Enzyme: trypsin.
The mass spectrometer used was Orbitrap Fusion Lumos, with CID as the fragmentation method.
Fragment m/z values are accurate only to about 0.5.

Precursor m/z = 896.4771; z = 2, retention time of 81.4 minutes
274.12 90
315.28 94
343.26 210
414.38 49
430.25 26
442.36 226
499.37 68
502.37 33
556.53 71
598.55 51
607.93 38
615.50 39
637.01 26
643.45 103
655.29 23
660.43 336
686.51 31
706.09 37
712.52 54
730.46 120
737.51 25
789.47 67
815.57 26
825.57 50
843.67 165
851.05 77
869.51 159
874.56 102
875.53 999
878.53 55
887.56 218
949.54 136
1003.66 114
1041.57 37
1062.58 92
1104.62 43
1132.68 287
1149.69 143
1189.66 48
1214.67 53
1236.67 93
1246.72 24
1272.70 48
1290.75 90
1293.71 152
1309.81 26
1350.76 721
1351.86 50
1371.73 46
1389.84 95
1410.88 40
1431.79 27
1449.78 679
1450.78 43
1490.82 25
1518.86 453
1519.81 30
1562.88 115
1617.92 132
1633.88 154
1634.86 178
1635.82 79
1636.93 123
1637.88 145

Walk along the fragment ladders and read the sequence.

Precursor m/z 896.4771, charge 2+, neutral mass 1790.940 Da.

y ladder as read from the C-terminus, with water plus a proton (19.018) as the base:
y2 274.12: +255.10 = maybe R + V; order not shown
y4 502.37: +228.25 = maybe D + L/I, or E + V, or M + P, or N + N; order not shown
y6 660.43: +158.06 = maybe A + S, or G + T; order not shown
y7 789.47: +129.04 = E
y8 949.54: +160.07 = C(+57.02)
y9 1062.58: +113.04 = L/I
y10 1149.69: +87.11 = S
y11 1236.67: +86.98 = S
y12 1293.71: +57.04 = G
y13 1350.76: +57.05 = G
y14 1449.78: +99.02 = V
Delta mass, final y ion to intact peptide (MH+): 342.17 = L/I with the terminal +229.16

b series, read from the N-terminus, beginning at a proton (1.007):
b1 343.26: +342.25 = L/I with the terminal +229.16
b2 442.36: +99.10 = V
b3 499.37: +57.01 = G
b4 556.53: +57.16 = G
b5 643.45: +86.92 = S
b6 730.46: +87.01 = S
b7 843.67: +113.21 = L/I
b8 1003.66: +159.99 = C(+57.02)
b9 1132.68: +129.02 = E
b10 1189.66: +56.98 = G
b11 1290.75: +101.09 = T
b12 1389.84: +99.09 = V
b13 1518.86: +129.02 = E
b14 1617.92: +99.06 = V
Step from the final b ion to the whole peptide (MH+ - H2O): 156.02 = R

Sequence matched: [+229.1629]-LVGGSSIC[+57.0215]EGTVEVR (theoretical mass 1790.940 Da). The steps do not tell L from I, so the letters chosen there are not shown by the ladders.

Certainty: firm
Fragment assignments: 274.12 -> y(2) | 315.28 -> a(1) | 343.26 -> b(1) | 414.38 -> a(2) | 442.36 -> b(2) | 499.37 -> b(3) | 502.37 -> y(4) | 556.53 -> b(4) | 615.50 -> a(5) | 643.45 -> b(5) | 660.43 -> y(6) | 712.52 -> b(6)-H2O | 730.46 -> b(6) | 789.47 -> y(7) | 815.57 -> a(7) | 825.57 -> b(7)-H2O | 843.67 -> b(7) | 887.56 -> precursor-H2O(2+) | 949.54 -> y(8) | 1003.66 -> b(8) | 1062.58 -> y(9) | 1104.62 -> a(9) | 1132.68 -> b(9) | 1149.69 -> y(10) | 1189.66 -> b(10) | 1236.67 -> y(11) | 1272.70 -> b(11)-H2O | 1290.75 -> b(11) | 1293.71 -> y(12) | 1350.76 -> y(13) | 1351.86 -> y(13) isotope | 1371.73 -> b(12)-H2O | 1389.84 -> b(12) | 1431.79 -> y(14)-H2O | 1449.78 -> y(14) | 1450.78 -> y(14) isotope | 1490.82 -> a(13) | 1518.86 -> b(13) | 1519.81 -> b(13) isotope | 1617.92 -> b(14)